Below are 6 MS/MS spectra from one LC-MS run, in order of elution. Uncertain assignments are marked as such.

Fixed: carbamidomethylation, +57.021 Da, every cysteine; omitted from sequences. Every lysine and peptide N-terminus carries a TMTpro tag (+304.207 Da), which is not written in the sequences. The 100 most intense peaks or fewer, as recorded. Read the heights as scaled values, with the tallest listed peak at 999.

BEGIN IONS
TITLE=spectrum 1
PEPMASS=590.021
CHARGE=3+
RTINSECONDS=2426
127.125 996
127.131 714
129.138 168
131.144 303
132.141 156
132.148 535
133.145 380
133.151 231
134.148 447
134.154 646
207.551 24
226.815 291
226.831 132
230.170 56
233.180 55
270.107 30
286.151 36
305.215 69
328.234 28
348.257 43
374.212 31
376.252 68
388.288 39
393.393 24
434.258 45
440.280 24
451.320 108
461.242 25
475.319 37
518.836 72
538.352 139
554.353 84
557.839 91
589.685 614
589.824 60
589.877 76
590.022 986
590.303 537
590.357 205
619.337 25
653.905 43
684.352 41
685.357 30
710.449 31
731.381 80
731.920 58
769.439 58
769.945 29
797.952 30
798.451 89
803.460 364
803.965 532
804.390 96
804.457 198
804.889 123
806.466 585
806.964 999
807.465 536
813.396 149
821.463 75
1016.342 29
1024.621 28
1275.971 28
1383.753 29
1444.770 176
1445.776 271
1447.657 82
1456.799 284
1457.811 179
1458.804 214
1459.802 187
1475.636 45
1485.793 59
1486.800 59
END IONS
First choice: AVKEAAQSAGAR selected as M+1
Match probability: 65%
Could also be: other - 35%
Marked peaks:
y4	374.21
y5	461.24
y8	731.38
b1	376.25
b2	475.32
b4 2+	518.84
b5 2+	554.35
b7 2+	653.91
y3-NH3	286.15
a1	348.26
precursor 3+	589.69
tag ion	305.22
reporter ion	127.13
reporter ion	127.13
reporter ion	129.14
reporter ion	131.14
reporter ion	132.14
reporter ion	132.15
reporter ion	133.15
reporter ion	133.15
reporter ion	134.15
reporter ion	134.15
precursor 3+ iso1	590.02
precursor 3+ iso2	590.36

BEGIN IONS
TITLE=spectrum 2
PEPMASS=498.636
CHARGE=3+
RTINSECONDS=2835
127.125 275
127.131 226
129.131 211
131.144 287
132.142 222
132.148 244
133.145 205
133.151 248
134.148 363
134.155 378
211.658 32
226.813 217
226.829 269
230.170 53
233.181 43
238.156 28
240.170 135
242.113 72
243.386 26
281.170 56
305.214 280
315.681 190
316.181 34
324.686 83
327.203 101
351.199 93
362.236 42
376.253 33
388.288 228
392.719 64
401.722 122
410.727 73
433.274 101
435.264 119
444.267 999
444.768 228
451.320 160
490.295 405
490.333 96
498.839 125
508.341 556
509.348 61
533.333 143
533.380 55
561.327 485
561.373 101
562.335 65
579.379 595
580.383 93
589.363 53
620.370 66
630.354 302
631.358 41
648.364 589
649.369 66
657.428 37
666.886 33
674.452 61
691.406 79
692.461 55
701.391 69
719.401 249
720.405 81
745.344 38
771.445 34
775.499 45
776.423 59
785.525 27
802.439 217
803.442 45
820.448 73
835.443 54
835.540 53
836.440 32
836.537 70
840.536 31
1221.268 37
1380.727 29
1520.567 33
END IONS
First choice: unassigned

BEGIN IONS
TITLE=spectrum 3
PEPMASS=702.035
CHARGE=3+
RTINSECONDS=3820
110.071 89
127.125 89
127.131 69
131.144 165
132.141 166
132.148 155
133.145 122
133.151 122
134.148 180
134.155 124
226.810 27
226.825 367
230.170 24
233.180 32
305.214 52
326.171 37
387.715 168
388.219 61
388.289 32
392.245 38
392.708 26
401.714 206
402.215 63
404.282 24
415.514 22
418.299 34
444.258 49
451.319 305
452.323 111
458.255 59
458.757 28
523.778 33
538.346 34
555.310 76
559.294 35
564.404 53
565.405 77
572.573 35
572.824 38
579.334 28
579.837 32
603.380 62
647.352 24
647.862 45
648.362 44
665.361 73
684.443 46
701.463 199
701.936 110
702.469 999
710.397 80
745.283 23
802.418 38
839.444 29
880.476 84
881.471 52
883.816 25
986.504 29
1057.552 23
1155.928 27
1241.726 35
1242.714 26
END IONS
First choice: VCTHIMAFEGDSK selected as M+1
Match probability: 99%
Explained intensity: 46%
Backbone bonds with an ion: 10 of 12
Source protein: Energy-dependent translational throttle protein EttA (ettA, Q6MNC7)
Residues the ladder does not order: C2-T3, G10-D11
Marked peaks:
y1	451.32
y2	538.35
y4	710.40
y5	839.44
y6	986.50
y7	1057.55
b1	404.28
b3	665.36
b4	802.42
b4 2+	401.71
b5 2+	458.26
b6 2+	523.78
b7 2+	559.29
b3-H2O	647.35
b4-H2O 2+	392.71
immonium H	110.07
tag ion	305.21
reporter ion	127.13
reporter ion	127.13
reporter ion	131.14
reporter ion	132.14
reporter ion	132.15
reporter ion	133.15
reporter ion	133.15
reporter ion	134.15
reporter ion	134.16
b4 2+ iso1	402.22
y1 iso1	452.32
b5 2+ iso1	458.76

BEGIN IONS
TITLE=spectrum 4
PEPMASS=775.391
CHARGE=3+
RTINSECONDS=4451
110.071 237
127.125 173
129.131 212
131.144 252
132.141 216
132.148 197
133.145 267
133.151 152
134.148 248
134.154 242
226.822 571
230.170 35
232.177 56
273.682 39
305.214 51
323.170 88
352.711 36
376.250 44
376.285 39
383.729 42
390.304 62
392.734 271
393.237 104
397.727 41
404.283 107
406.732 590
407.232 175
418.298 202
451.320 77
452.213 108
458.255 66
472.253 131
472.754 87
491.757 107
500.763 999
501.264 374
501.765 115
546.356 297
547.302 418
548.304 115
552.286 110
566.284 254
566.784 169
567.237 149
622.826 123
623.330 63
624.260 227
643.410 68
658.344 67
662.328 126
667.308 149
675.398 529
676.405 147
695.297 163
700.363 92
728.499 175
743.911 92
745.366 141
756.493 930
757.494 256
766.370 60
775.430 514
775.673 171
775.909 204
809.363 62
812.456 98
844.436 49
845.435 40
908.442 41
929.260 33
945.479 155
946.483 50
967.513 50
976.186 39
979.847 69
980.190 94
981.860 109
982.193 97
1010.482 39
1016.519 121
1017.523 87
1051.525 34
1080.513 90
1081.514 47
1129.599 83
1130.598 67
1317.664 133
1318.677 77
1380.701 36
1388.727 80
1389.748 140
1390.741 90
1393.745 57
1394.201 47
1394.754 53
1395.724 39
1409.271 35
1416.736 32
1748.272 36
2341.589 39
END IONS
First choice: VVGDHMGMLATVM(+15.99)N(+0.98)GLAMR
Match probability: 99%
Explained intensity: 56%
Backbone bonds with an ion: 12 of 18
Residues the ladder does not order: V2-D4, G15-R19
Marked peaks:
y5	547.30
y6	662.33
y7	809.36
y10	1080.51
b1	404.28
b4	675.40
b5	812.46
b5 2+	406.73
b6 2+	472.25
b7 2+	500.76
b8 2+	566.28
b9 2+	622.83
b10 2+	658.34
b11	1416.74
y7-CH4SO	745.37
y8-CH4SO	844.44
y9-CH4SO	945.48
y10-CH4SO	1016.52
y11-CH4SO	1129.60
y13-CH4SO	1317.66
b5-H2O 2+	397.73
b7-H2O 2+	491.76
a1	376.29
a11	1388.73
immonium H	110.07
tag ion	305.21
reporter ion	127.13
reporter ion	129.13
reporter ion	131.14
reporter ion	132.14
reporter ion	132.15
reporter ion	133.15
reporter ion	133.15
reporter ion	134.15
reporter ion	134.15
b5 2+ iso1	407.23
b6 2+ iso1	472.75
b7 2+ iso1	501.26
b7 2+ iso2	501.77
y5 iso1	548.30
b8 2+ iso1	566.78
b9 2+ iso1	623.33
b4 iso1	676.41
y8-CH4SO iso1	845.44
y9-CH4SO iso1	946.48
y10-CH4SO iso1	1017.52
y10 iso1	1081.51
y11-CH4SO iso1	1130.60
y13-CH4SO iso1	1318.68

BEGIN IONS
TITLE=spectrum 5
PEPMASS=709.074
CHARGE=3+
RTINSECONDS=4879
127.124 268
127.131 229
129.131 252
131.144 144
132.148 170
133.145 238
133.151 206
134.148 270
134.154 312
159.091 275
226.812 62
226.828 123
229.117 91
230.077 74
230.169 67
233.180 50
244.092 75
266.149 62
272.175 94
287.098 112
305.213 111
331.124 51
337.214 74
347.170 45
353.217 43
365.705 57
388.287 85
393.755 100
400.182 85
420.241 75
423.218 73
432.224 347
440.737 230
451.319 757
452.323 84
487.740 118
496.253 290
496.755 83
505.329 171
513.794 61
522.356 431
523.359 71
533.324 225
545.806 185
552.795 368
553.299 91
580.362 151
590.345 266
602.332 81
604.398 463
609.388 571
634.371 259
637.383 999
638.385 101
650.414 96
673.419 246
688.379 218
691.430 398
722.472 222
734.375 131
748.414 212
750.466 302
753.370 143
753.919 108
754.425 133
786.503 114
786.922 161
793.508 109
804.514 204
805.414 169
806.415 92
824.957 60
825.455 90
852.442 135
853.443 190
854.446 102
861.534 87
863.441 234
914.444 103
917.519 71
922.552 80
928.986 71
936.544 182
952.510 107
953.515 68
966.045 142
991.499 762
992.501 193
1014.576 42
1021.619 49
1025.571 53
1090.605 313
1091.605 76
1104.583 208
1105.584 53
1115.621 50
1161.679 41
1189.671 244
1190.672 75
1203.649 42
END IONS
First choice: S(+27.99)LTNDQIVEALSAK
Match probability: 90%
Explained intensity: 41%
Backbone bonds with an ion: 13 of 13
Source protein: Large ribosomal subunit protein bL12 (rplL, Q6MJ06)
Residues the ladder does not order: none
Marked peaks:
y1	451.32
y2	522.36
y3	609.39
y4	722.47
y5	793.51
y6	922.55
y7	1021.62
b1	420.24
b2	533.32
b3	634.37
b4	748.41
b5	863.44
b6	991.50
b7	1104.58
b8	1203.65
a2	505.33
int TND	331.12
tag ion	305.21
reporter ion	127.12
reporter ion	127.13
reporter ion	129.13
reporter ion	131.14
reporter ion	132.15
reporter ion	133.15
reporter ion	133.15
reporter ion	134.15
reporter ion	134.15
y1 iso1	452.32
y2 iso1	523.36
b6 iso1	992.50
b7 iso1	1105.58

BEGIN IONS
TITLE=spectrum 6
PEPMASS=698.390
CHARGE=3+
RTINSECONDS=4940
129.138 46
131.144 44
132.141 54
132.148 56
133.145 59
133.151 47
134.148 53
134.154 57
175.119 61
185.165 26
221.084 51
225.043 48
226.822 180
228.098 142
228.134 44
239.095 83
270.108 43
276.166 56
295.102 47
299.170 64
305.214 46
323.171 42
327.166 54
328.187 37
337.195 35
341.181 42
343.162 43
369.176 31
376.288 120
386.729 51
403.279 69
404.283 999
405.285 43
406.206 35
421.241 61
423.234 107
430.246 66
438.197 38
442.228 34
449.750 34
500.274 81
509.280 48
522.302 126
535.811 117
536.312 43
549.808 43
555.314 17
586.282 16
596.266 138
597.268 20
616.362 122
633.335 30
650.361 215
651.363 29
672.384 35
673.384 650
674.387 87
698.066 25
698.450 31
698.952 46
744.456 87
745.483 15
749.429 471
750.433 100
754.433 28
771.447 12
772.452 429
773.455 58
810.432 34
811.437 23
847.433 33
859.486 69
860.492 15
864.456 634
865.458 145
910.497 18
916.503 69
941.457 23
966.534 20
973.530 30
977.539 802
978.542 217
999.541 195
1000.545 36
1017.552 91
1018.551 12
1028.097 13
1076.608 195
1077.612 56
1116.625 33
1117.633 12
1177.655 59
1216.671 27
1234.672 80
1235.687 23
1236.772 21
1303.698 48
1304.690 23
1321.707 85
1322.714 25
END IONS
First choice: VPN(+0.98)GVSGTVIDVQVFTR
Match probability: 95%
Explained intensity: 78%
Backbone bonds with an ion: 15 of 16
Residues the ladder does not order: P2-N3
Marked peaks:
y1	175.12
y2	276.17
y3	423.23
y4	522.30
y5	650.36
y6	749.43
y7	864.46
y8	977.54
y9	1076.61
y10	1177.66
y11	1234.67
y12	1321.71
b1	404.28
b3	616.36
b4	673.38
b5	772.45
b6	859.49
b7	916.50
b8	1017.55
b9	1116.63
y3-NH3	406.21
y5-NH3	633.34
y7-NH3	847.43
y11-H2O	1216.67
y12-H2O	1303.70
b8-H2O	999.54
a1	376.29
a5	744.46
int VQ	228.13
int PN(+0.98)G	270.11
int VID	328.19
int DVQ	343.16
int PN(+0.98)GV	369.18
int DVQV	442.23
tag ion	305.21
reporter ion	129.14
reporter ion	131.14
reporter ion	132.14
reporter ion	132.15
reporter ion	133.15
reporter ion	133.15
reporter ion	134.15
reporter ion	134.15
b1 iso1	405.29
y5 iso1	651.36
b4 iso1	674.39
y6 iso1	750.43
b5 iso1	773.46
b6 iso1	860.49
y7 iso1	865.46
y8 iso1	978.54
b8-H2O iso1	1000.55
b8 iso1	1018.55
y9 iso1	1077.61
b9 iso1	1117.63
y12 iso1	1322.71

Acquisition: Peptides were produced with trypsin as the protease. Acquisition instrument: Orbitrap Fusion Lumos.